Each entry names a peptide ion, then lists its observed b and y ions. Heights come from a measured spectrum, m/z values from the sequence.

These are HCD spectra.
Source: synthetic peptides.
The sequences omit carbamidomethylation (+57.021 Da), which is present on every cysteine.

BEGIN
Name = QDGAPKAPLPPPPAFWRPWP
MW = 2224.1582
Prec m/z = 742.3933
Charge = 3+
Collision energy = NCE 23
#mz RA label
116.071 1.2 y1
244.093 4.4 b2
301.114 1.4 b3
372.151 7.0 b4
439.740 1.9 b9(2+)
480.248 4.3 y7(2+)
488.267 16.1 b10(2+)
528.774 2.6 y8(2+)
536.793 16.9 b11(2+)
577.301 17.7 y9(2+)
585.319 4.6 b12(2+)
625.827 24.3 y10(2+)
668.336 2.1 b7
674.353 100.0 y11(2+)
741.383 1.1 y5
765.389 1.3 b8
814.940 1.2 y14(2+)
878.473 36.6 b9
878.988 1.7 y15(2+)
888.452 3.2 y6
927.514 9.7 y16(2+)
959.489 2.3 y7
963.033 1.0 y17(2+)
975.526 3.5 b10
991.544 5.1 y18(2+)
1055.555 1.5 b19(2+)
1056.541 16.8 y8
1072.579 1.2 b11
1153.594 21.4 y9
1250.647 14.9 y10
1347.700 3.2 y11
END

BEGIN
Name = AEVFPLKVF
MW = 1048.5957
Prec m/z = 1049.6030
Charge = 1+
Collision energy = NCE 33
#mz RA label
201.087 65.9 b2
300.155 94.1 b3
393.250 53.4 y3
447.224 28.1 b4
544.277 25.1 b5
603.386 100.0 y5
657.361 12.8 b6
750.455 23.5 y6
785.456 7.7 b7
884.524 70.0 b8
END

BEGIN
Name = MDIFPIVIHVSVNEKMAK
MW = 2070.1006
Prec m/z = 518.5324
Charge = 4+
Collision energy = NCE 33
#mz RA label
147.113 47.2 y1
218.150 8.3 y2
247.075 95.2 b2
349.190 20.1 y3
360.159 24.3 b3
477.285 7.6 y4
503.273 8.6 y9(2+)
522.301 100.0 y14(3+)
571.324 9.5 y15(3+)
571.803 65.2 y10(2+)
628.345 30.7 y11(2+)
647.361 8.1 y17(3+)
677.879 60.8 y12(2+)
720.371 30.0 y6
734.421 51.1 y13(2+)
782.948 78.7 y14(2+)
819.439 14.9 y7
856.482 18.1 y15(2+)
906.471 81.4 y8
1005.540 37.0 y9
1142.599 38.9 y10
1255.683 6.9 y11
END

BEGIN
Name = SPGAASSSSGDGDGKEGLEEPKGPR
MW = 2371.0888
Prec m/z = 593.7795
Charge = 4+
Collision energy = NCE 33
#mz RA label
175.119 8.5 y1
185.092 63.4 b2
242.114 89.7 b3
272.172 7.6 y2
277.674 100.0 y5(2+)
313.151 54.2 b4
329.193 35.4 y3
342.195 8.7 y6(2+)
371.196 6.9 y10(3+)
384.188 41.6 b5
406.717 6.4 y7(2+)
432.902 35.3 y12(3+)
457.288 13.6 y4
471.244 13.4 y13(3+)
490.251 69.4 y14(3+)
491.769 26.3 y9(2+)
528.594 6.6 y15(3+)
547.601 24.6 y16(3+)
554.341 90.0 y5
556.291 30.9 y10(2+)
558.252 16.5 b7
576.611 45.7 y17(3+)
605.622 52.1 y18(3+)
634.633 57.8 y19(3+)
645.284 6.9 b8
648.849 58.8 y12(2+)
663.643 87.2 y20(3+)
681.975 8.0 b22(3+)
683.383 24.9 y6
687.322 70.8 y21(3+)
706.362 14.1 y13(2+)
711.001 15.3 y22(3+)
730.009 39.6 y23(3+)
733.333 8.1 b24(3+)
734.873 77.8 y14(2+)
762.359 14.9 y24(3+)
792.387 35.1 y15(2+)
812.426 31.4 y7
820.897 86.4 y16(2+)
864.413 86.2 y17(2+)
907.929 70.9 y18(2+)
951.445 41.5 y19(2+)
982.532 17.5 y9
994.961 32.6 y20(2+)
1030.480 11.1 y21(2+)
1111.574 16.0 y10
1296.691 5.7 y12
END

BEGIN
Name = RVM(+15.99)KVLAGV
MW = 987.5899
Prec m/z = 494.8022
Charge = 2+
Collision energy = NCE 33
#mz RA label
118.086 59.0 y1
175.108 100.0 y2
246.145 59.8 y3
256.177 8.8 b2
315.691 24.7 b5(2+)
359.229 12.2 y4
372.233 40.9 b6(2+)
403.212 41.9 b3
407.752 33.2 b7(2+)
436.263 16.8 b8(2+)
531.307 48.5 b4
630.376 88.0 b5
743.460 97.8 b6
814.497 36.8 b7
871.518 17.2 b8
END

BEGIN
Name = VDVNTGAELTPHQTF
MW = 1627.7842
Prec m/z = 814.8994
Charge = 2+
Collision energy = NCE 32
#mz RA label
166.086 7.5 y1
215.103 43.1 b2
267.134 3.5 y2
314.171 13.4 b3
395.193 9.7 y3
428.214 7.7 b4
529.262 4.2 b5
532.251 29.2 y4
586.283 3.5 b6
629.304 100.0 y5
730.352 21.3 y6
786.363 2.3 b8
843.436 10.2 y7
972.479 15.5 y8
1043.516 9.5 y9
1100.537 28.4 y10
1201.585 14.5 y11
1315.628 10.7 y12
1414.696 1.7 y13
END

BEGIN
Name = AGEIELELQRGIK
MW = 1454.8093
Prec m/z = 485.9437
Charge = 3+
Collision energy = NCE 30
#mz RA label
129.066 28.9 b2
147.113 11.1 y1
258.108 23.9 b3
260.197 1.8 y2
301.193 0.5 y5(2+)
317.218 2.7 y3
357.735 6.6 y6(2+)
371.193 1.8 b4
422.256 10.8 y7(2+)
473.319 4.7 y4
478.798 33.3 y8(2+)
500.235 0.4 b5
543.319 61.1 y9(2+)
599.861 70.5 y10(2+)
601.378 8.7 y5
664.383 37.2 y11(2+)
692.893 100.0 y12(2+)
714.462 16.3 y6
843.505 21.3 y7
956.589 17.0 y8
1085.631 10.8 y9
1198.715 1.0 y10
END

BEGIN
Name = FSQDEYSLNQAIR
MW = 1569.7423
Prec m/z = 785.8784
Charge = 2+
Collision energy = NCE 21
#mz RA label
175.119 38.9 y1
288.203 21.1 y2
359.240 23.4 y3
478.193 12.3 b4
487.299 20.1 y4
601.342 76.8 y5
607.236 41.6 b5
668.828 70.9 y11(2+)
712.344 40.0 y12(2+)
714.426 39.5 y6
770.299 29.8 b6
801.458 100.0 y7
964.521 86.1 y8
970.415 13.1 b8
1084.458 12.9 b9
1093.564 26.3 y9
1208.591 43.8 y10
1212.517 11.0 b10
1336.649 12.3 y11
END

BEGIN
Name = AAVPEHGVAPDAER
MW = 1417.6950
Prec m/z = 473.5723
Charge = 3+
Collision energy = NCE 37
#mz RA label
143.081 42.0 b2
175.119 29.8 y1
242.150 5.8 b3
294.143 20.6 y5(2+)
304.162 2.6 y2
329.661 0.9 y6(2+)
375.199 65.8 y3
468.245 0.9 b5
476.236 87.4 y9(2+)
490.226 19.4 y4
540.757 5.4 y10(2+)
587.278 56.9 y5
589.283 21.3 y11(2+)
605.304 0.3 b6
638.818 2.9 y12(2+)
658.315 51.7 y6
662.326 2.3 b7
757.384 24.4 y7
761.394 1.1 b8
814.405 100.0 y8
832.431 0.3 b9
951.464 17.2 y9
1080.507 7.3 y10
1177.560 2.5 y11
END

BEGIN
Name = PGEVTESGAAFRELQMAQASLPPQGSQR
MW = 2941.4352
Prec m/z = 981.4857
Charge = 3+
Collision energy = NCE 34
#mz RA label
155.081 24.0 b2
175.119 18.0 y1
284.124 70.1 b3
336.675 5.7 y6(2+)
383.193 26.9 b4
385.201 25.7 y7(2+)
484.240 4.9 b5
666.315 6.1 b13(2+)
672.342 17.8 y6
700.315 3.3 b7
769.395 100.0 y7
786.886 11.6 b15(2+)
852.406 8.0 b16(2+)
882.479 9.5 y8
887.925 8.5 b17(2+)
969.511 24.3 y9
1022.523 8.7 y18(2+)
1040.548 19.0 y10
1122.071 17.3 y21(2+)
1165.587 24.7 y22(2+)
1168.607 11.5 y11
1230.108 13.8 y23(2+)
1239.644 10.8 y12
1280.632 30.3 y24(2+)
1330.167 11.2 y25(2+)
1423.198 12.0 y27(2+)
END

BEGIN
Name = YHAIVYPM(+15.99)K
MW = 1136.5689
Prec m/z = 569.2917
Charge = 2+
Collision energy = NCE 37
#mz RA label
147.113 23.6 y1
294.148 6.3 y2
301.130 100.0 b2
372.167 42.7 b3
391.201 79.5 y3
487.760 9.9 y8(2+)
554.264 13.2 y4
584.319 31.1 b5
747.382 14.9 b6
766.417 7.2 y6
END

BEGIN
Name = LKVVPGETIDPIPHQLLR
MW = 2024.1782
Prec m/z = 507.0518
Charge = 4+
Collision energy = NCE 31
#mz RA label
175.119 7.0 y1
201.147 0.5 y3(2+)
242.186 9.5 b2
288.203 6.3 y2
325.203 3.7 y8(3+)
333.706 10.5 y5(2+)
341.255 7.0 b3
362.224 1.6 b7(2+)
363.545 0.4 y9(3+)
382.232 85.5 y6(2+)
401.287 10.4 y3
412.747 1.7 b8(2+)
438.774 5.3 y7(2+)
440.323 18.8 b4
487.301 41.0 y8(2+)
529.346 10.8 y4
537.376 0.9 b5
544.814 26.5 y9(2+)
594.397 4.7 b6
601.356 4.3 y10(2+)
651.880 4.5 y11(2+)
666.405 7.3 y5
680.398 0.4 b13(2+)
716.401 0.6 y12(2+)
723.440 11.4 b7
744.912 1.6 y13(2+)
748.927 1.7 b14(2+)
763.457 100.0 y6
793.438 0.8 y14(2+)
824.488 12.8 b8
876.541 2.4 y7
973.594 10.1 y8
1088.621 4.3 y9
END